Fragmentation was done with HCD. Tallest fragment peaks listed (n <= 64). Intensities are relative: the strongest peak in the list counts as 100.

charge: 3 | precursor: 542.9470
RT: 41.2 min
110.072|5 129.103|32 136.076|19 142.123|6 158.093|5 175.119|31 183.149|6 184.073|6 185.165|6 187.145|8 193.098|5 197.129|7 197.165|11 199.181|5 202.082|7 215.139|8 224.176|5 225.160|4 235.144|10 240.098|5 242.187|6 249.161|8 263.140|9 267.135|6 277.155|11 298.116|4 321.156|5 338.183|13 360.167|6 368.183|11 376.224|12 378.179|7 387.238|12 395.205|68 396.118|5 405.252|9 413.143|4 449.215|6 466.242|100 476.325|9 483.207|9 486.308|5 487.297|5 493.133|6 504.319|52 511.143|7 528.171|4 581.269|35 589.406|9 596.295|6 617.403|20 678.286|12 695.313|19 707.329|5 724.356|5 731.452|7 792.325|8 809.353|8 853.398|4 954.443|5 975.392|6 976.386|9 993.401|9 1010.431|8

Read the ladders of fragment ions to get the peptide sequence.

Precursor at m/z 542.9470 and 3+, hence neutral mass 1625.819 Da.

y series (read from the C-terminus; start 19.018, water plus a proton):
y1 175.119: +156.101 = R
y2 338.183: +163.064 = Y
y3 395.205: +57.022 = G
y4 466.242: +71.037 = A
y5 581.269: +115.027 = D
y6 695.313: +114.044 = N
y7 809.353: +114.040 = N
y? 1010.431: +201.078 = a gap that fits N + S (order open)
Delta (MH+ - last y): 616.40 = unidentified residues

b series from the N-terminal end, starting value H+ (1.007):
b2 242.187: +241.180 = a gap that fits K + L/I (order open)
b3 405.252: +163.065 = Y
b4 504.319: +99.067 = V
b5 617.403: +113.084 = L/I
b? 731.452: +114.049 = maybe N, or G + G

From b 731.452, y 809.353 and the neutral mass: 87.03 = S

From these steps alone: [241.180 Da]YVL[114.049 Da]SNNDAGYR. Read L as L or I.

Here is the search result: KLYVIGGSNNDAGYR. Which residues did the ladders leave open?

KL accounts for the 241.180 gap (calc. 241.179).
GG accounts for the 114.049 gap (calc. 114.043).
Peptide mass: 1625.816 Da (calculated).

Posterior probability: 99%
Explained peaks:
  466.242 y4
  395.205 y3
  504.319 b4
  581.269 y5
  175.119 y1
  617.403 b5
  695.313 y6
  136.076 immonium Y
  338.183 y2
  376.224 int. LYV
  678.286 y6-NH3
  387.238 b3-H2O
  277.155 int. LY
  235.144 int. YV-CO
  589.406 a5
  405.252 b3
  993.401 y10-NH3
  263.140 int. YV
  476.325 a4
  1010.431 y10
  809.353 y7
  792.325 y7-NH3
  249.161 int. LY-CO
  202.082 int. SN
  731.452 b7
  378.179 y3-NH3
  184.073 int. SN-H2O
  449.215 y4-NH3
  242.187 b2
  158.093 y1-NH3
  486.308 b4-H2O
  487.297 b4-NH3
  321.156 y2-NH3
  224.176 b2-H2O
  225.160 b2-NH3